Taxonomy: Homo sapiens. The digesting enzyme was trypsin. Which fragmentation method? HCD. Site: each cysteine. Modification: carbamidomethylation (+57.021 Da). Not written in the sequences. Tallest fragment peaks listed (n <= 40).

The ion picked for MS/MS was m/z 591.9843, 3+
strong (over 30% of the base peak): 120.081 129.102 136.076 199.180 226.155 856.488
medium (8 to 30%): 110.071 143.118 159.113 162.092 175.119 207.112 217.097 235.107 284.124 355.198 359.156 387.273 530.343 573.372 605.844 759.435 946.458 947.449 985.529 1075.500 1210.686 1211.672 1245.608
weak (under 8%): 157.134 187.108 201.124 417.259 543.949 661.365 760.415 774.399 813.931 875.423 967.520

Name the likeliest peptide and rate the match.
FSVTEPKEPGESVVIR, near certain

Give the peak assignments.
immonium F 120.081
internal SV-CO 159.113
y_1+ 175.119
internal SV 187.108
internal VT 201.124
a_2+ 207.112
b_2-H2O+ 217.097
internal PK 226.155
b_2+ 235.107
internal EPG 284.124
internal EPK 355.198
y_3+ 387.273
y_5+ 573.372
y_11++ 605.844
y_12-H2O++ 661.365
y_7+ 759.435
y_15++ 813.931
y_8+ 856.488
y_9-H2O+ 967.520
y_9+ 985.529
y_11+ 1210.686

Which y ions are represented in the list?
y1, y3, y5, y7, y8, y9, y11 and y15.